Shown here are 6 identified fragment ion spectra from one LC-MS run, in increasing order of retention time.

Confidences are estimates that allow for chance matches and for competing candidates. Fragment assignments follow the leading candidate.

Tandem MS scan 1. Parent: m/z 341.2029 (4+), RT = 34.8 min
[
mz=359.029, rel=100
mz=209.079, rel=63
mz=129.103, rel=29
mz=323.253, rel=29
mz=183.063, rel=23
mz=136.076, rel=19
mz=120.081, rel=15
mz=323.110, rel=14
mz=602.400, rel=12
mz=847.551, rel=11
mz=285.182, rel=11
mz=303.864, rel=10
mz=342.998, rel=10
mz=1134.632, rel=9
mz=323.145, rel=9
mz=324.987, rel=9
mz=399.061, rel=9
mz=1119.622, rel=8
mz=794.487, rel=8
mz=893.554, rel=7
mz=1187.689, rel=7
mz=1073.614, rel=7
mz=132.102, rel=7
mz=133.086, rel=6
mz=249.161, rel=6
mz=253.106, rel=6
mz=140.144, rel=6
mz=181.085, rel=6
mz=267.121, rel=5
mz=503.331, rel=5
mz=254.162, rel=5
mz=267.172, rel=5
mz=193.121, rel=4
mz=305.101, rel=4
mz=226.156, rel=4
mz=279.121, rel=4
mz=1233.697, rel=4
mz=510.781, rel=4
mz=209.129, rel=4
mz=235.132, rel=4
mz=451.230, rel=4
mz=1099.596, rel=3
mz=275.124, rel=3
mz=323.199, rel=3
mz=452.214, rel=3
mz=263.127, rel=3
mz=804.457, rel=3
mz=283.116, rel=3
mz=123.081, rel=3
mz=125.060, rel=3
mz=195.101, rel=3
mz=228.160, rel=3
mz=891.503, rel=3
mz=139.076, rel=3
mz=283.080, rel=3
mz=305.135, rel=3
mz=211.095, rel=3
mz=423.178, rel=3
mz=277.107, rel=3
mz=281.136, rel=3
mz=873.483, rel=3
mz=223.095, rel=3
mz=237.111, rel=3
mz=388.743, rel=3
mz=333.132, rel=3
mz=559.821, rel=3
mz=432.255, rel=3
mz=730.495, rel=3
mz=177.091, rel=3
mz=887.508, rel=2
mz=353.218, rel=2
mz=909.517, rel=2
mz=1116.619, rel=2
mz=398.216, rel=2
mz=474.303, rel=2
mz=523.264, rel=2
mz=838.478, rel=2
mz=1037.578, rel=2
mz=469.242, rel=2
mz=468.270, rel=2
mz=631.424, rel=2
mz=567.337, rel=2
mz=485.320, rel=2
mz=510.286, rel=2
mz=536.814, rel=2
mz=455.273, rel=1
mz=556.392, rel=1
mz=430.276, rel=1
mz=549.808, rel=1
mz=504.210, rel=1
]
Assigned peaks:
m/z 136.076: immonium Y
m/z 209.129: b2-NH3
m/z 226.156: b2
m/z 451.230: b4-H2O
m/z 452.214: b4-NH3
m/z 469.242: b4
m/z 474.303: y4
m/z 559.821: y9-H2O^2
m/z 602.400: y5
m/z 730.495: y6
m/z 893.554: y7
m/z 1119.622: y9-NH3
m/z 1233.697: y10
Best hit: KPQDYKKRLSV
Assignment confidence: 90%

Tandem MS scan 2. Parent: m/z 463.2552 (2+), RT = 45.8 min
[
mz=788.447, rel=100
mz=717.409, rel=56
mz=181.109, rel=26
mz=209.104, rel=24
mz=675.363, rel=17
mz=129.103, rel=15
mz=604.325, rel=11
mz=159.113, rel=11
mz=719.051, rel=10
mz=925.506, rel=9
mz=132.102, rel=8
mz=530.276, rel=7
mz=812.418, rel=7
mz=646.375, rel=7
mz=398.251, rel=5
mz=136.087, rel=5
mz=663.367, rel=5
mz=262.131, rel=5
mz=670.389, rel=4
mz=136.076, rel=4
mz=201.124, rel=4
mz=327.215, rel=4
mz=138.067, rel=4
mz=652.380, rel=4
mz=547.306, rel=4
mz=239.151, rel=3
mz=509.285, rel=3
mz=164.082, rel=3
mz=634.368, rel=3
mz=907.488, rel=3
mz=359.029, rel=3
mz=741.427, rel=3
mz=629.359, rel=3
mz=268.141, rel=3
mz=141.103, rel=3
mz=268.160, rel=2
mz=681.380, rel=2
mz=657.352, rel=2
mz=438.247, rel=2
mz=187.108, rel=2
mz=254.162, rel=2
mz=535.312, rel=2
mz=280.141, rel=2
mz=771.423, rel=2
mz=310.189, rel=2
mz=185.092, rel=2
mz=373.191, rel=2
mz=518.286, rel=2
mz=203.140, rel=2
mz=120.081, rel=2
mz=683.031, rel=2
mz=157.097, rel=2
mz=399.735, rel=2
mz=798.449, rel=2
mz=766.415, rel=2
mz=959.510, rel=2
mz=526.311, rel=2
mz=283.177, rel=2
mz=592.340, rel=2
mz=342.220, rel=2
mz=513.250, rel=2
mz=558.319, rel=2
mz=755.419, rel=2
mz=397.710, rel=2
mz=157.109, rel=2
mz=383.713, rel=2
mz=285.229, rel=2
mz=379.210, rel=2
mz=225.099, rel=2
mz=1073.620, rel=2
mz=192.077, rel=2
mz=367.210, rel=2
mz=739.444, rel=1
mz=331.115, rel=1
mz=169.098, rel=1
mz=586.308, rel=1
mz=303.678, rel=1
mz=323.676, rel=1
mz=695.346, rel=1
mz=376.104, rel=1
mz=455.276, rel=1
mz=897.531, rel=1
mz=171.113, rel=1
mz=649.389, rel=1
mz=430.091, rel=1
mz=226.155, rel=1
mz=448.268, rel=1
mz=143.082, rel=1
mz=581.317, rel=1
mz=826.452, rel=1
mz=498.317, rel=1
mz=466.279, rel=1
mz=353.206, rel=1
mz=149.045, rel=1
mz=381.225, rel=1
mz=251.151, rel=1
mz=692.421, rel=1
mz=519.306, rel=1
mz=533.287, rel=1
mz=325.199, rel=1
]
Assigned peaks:
m/z 132.102: y1
m/z 143.082: internal-AA
m/z 171.113: internal-AV
m/z 181.109: a2
m/z 209.104: b2
m/z 262.131: b3-H2O
m/z 268.160: b5^2
m/z 280.141: b3
m/z 323.676: b6-NH3^2
m/z 327.215: internal-AVR
m/z 373.191: y3-H2O
m/z 379.210: b4
m/z 397.710: b7^2
m/z 398.251: internal-AAVR
m/z 455.276: internal-AVRQ
m/z 518.286: b5-NH3
m/z 530.276: y4-NH3
m/z 535.312: b5
m/z 547.306: y4
m/z 646.375: y5
m/z 663.367: b6
m/z 717.409: y6
m/z 771.423: y7-NH3
m/z 788.447: y7
m/z 925.506: parent
Best hit: HAAVRQML
Assignment confidence: 99%

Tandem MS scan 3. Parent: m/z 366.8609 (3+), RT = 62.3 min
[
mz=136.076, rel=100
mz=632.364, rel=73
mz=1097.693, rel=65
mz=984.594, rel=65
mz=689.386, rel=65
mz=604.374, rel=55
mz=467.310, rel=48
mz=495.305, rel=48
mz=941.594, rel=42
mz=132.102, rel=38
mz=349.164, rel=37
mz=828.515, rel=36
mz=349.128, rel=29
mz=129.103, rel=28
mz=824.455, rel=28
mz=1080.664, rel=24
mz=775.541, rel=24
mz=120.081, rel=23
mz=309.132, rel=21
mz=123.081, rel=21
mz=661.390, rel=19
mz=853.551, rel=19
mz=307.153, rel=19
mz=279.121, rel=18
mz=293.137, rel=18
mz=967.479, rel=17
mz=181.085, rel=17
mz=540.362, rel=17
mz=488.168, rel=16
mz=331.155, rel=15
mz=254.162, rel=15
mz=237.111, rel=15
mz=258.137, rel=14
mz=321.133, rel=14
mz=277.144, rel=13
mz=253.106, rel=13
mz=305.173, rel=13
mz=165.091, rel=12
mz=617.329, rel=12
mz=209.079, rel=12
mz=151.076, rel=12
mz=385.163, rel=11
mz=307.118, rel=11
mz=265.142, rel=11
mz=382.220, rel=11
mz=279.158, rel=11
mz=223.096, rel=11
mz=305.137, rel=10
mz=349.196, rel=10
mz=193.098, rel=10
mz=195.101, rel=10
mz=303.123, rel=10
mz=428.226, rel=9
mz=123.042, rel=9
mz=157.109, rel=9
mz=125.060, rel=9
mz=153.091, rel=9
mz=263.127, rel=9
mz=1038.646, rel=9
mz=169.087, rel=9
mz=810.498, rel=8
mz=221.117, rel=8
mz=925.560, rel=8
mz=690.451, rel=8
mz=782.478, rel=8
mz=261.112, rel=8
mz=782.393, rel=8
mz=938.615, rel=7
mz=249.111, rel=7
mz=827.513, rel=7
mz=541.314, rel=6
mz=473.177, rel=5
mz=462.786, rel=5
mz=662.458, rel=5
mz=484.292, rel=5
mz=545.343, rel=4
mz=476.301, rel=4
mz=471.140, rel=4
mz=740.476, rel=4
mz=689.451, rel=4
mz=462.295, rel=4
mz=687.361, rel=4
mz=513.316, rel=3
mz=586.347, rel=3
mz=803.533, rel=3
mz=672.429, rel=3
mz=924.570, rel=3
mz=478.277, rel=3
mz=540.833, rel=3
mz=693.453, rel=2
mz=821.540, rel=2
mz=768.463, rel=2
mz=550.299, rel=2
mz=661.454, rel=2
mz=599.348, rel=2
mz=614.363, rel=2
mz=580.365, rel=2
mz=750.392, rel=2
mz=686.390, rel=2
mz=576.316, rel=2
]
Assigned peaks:
m/z 132.102: y1
m/z 136.076: immonium Y
m/z 254.162: b2
m/z 382.220: b3
m/z 467.310: a4
m/z 473.177: internal-HGYD
m/z 478.277: b4-NH3
m/z 495.305: b4
m/z 604.374: a5
m/z 632.364: b5
m/z 661.390: a6
m/z 689.386: b6
m/z 967.479: b8
Best hit: RPQIHGYDL
Assignment confidence: 99%

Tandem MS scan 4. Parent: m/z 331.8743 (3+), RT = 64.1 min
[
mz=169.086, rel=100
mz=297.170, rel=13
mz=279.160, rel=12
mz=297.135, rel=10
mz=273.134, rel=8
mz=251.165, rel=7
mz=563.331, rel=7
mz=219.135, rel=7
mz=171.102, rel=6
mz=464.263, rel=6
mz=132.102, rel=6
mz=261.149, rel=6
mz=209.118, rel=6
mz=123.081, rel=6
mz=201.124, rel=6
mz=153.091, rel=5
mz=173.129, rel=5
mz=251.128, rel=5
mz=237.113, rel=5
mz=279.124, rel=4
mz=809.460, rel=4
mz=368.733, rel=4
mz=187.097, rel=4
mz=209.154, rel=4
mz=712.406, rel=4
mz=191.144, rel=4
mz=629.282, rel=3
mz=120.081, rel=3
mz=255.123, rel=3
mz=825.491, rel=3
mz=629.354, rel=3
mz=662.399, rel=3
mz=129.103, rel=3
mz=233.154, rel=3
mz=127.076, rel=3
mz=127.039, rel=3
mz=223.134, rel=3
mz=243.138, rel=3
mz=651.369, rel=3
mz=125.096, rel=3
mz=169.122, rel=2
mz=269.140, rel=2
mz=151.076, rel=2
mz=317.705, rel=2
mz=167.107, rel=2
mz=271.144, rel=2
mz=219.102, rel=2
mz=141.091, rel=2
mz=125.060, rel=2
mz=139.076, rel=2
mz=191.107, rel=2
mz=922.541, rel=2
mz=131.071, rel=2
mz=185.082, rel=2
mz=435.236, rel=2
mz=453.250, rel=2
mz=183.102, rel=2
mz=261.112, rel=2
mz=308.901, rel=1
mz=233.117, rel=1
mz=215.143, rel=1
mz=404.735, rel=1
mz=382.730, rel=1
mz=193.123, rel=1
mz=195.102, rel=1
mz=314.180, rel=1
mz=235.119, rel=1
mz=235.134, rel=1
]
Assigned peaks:
m/z 132.102: y1
m/z 464.263: b4
m/z 563.331: b5
m/z 662.399: b6
Best hit: KPTHVVVTL
Assignment confidence: 90%

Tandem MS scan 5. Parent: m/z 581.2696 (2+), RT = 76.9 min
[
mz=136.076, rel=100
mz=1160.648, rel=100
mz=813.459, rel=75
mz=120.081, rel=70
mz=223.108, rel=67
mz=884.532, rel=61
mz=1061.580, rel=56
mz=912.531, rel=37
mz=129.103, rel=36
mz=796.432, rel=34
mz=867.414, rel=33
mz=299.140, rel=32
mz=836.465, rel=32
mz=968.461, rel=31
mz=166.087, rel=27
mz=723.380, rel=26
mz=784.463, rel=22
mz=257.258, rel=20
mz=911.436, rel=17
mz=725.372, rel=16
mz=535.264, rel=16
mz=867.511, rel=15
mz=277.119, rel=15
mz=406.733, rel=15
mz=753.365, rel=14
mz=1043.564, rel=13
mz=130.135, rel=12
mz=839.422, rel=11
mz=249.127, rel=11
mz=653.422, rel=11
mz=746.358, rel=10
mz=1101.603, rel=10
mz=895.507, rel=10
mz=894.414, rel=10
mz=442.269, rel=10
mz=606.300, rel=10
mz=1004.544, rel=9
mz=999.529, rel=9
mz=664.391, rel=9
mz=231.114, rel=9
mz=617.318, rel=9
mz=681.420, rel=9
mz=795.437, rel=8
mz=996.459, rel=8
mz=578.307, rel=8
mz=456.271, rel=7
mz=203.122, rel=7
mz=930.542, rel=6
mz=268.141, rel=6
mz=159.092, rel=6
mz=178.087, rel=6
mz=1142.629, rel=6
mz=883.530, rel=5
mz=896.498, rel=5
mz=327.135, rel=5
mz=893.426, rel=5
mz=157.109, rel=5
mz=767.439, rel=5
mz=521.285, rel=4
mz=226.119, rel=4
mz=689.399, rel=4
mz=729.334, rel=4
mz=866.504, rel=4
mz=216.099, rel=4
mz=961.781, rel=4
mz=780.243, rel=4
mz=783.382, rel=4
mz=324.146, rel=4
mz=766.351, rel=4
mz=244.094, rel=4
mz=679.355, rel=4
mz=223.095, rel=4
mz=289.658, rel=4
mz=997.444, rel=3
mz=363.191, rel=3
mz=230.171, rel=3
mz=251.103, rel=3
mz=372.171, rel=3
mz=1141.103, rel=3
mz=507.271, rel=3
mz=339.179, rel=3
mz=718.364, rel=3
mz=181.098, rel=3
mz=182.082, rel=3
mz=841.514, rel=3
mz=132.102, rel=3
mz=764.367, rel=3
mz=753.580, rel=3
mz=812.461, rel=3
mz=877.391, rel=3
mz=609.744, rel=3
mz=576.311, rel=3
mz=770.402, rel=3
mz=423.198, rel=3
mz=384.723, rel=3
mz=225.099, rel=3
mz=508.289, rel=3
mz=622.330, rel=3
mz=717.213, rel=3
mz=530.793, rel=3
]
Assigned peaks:
m/z 120.081: immonium F
m/z 136.076: immonium Y
m/z 166.087: y1
m/z 223.108: a2
m/z 251.103: b2
m/z 277.119: y2-H2O
m/z 507.271: a4
m/z 535.264: b4
m/z 606.300: b5
m/z 725.372: a6
m/z 753.365: b6
m/z 766.351: y6-NH3
m/z 783.382: y6
m/z 839.422: a7
m/z 867.414: b7
m/z 893.426: y7-H2O
m/z 894.414: y7-NH3
m/z 911.436: y7
m/z 968.461: a8
m/z 996.459: b8
Best hit: SYQRAFNEF
Assignment confidence: 99%
Likely co-fragmented peptide: RPRATVMVMV, 2+, precursor 580.33. Ions: y2 249.127, y5 578.307, y6 679.355, b6 681.420, b7 812.461

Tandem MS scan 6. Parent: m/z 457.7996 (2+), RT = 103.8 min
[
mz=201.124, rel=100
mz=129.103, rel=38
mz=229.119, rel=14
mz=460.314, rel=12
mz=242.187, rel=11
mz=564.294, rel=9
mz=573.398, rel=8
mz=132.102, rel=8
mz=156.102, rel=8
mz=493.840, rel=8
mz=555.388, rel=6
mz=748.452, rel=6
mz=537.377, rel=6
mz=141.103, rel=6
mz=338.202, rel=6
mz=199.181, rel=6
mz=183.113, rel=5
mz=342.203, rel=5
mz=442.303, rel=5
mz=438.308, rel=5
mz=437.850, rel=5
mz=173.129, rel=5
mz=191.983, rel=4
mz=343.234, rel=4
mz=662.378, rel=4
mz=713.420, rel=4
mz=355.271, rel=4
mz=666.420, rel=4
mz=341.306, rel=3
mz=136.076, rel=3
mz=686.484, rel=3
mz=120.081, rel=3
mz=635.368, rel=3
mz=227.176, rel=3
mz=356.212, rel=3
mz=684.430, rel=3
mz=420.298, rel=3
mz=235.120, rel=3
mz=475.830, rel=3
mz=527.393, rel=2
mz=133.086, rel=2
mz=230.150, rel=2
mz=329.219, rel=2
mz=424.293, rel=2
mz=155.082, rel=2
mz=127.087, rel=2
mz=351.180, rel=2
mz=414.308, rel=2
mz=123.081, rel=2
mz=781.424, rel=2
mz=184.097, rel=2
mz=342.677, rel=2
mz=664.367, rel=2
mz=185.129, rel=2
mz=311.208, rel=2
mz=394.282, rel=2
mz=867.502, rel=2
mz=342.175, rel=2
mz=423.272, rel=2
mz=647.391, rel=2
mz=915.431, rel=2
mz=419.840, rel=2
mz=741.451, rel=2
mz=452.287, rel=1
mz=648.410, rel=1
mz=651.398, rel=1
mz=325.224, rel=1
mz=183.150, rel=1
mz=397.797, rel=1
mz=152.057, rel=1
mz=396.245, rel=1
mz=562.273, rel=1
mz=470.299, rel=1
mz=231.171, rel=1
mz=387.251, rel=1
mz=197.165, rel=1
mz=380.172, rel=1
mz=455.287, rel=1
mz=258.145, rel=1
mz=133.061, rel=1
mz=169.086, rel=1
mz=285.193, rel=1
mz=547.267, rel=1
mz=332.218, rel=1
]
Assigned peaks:
m/z 132.102: y1
m/z 199.181: internal-II-CO
m/z 201.124: a2
m/z 227.176: internal-II
m/z 229.119: b2
m/z 230.150: internal-KT
m/z 231.171: y2
m/z 242.187: internal-LK
m/z 311.208: internal-KTV-H2O
m/z 325.224: internal-LKT-H2O
m/z 329.219: internal-KTV
m/z 332.218: y3
m/z 342.203: b3
m/z 343.234: internal-LKT
m/z 355.271: internal-ILK
m/z 442.303: y4-H2O
m/z 455.287: b4
m/z 460.314: y4
m/z 555.388: y5-H2O
m/z 573.398: y5
m/z 666.420: b6-H2O
m/z 684.430: b6
m/z 686.484: y6
Best hit: DIILKTVL
Assignment confidence: 99%

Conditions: The origin of the sample is Homo sapiens. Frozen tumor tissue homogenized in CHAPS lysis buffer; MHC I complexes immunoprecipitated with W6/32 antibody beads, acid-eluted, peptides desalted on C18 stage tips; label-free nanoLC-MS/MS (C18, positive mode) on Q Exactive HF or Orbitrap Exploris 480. A protease was not used on the sample before the peptides were measured.